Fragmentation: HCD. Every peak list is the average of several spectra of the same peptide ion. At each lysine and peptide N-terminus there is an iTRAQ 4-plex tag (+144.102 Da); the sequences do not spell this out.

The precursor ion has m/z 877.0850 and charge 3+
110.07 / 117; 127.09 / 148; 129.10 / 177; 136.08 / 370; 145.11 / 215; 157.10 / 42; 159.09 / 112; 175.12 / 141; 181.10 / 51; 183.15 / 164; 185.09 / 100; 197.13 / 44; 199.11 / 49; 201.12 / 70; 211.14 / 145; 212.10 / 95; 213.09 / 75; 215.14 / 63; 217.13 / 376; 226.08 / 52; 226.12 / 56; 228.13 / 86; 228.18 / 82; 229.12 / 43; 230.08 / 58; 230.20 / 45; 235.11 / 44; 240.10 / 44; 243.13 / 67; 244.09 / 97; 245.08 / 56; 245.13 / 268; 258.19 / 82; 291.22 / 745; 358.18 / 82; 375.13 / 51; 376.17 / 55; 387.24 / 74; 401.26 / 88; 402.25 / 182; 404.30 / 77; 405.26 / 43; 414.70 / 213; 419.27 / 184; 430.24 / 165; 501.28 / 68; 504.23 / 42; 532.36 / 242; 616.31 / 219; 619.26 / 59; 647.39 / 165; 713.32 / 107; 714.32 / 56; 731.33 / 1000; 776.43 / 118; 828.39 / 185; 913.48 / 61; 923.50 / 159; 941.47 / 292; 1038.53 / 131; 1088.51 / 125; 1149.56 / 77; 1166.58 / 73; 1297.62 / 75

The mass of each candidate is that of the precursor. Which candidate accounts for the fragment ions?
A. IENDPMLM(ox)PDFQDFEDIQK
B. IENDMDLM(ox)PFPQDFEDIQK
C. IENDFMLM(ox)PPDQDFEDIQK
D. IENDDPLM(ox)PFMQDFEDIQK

D
How many b and y ions does each candidate match? 12 for A, 12 for B, 12 for C and 17 for D.

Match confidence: 98%
Peaks accounted for:
- y1, 291.22
- y2, 419.27
- y3, 532.36
- y4, 647.39
- y5, 776.43
- y6, 923.50
- y7, 1038.53
- y8, 1166.58
- y9, 1297.62
- b1, 258.19
- b2, 387.24
- b3, 501.28
- b4, 616.31
- b5, 731.33
- b6, 828.39
- b7, 941.47
- b8, 1088.51
- y2-H2O, 401.26
- y2-NH3, 402.25
- y8-NH3, 1149.56
- b5-H2O, 713.32
- a1, 230.20
- a7, 913.48
- internal-PL-CO, 183.15
- internal-DP-CO, 185.09
- internal-DI-CO, 201.12
- internal-PL, 211.14
- internal-DP, 213.09
- internal-PF-CO, 217.13
- internal-EN-H2O, 226.08
- internal-DI, 229.12
- internal-ND, 230.08
- internal-EN, 244.09
- internal-ED, 245.08
- internal-PF, 245.13
- internal-PLM(ox), 358.18
- internal-MQD, 375.13
- internal-PFM, 376.17
- internal-PFMQ, 504.23
- internal-PFMQD, 619.26
- whole tag, 145.11
- b5-H2O isotope, 714.32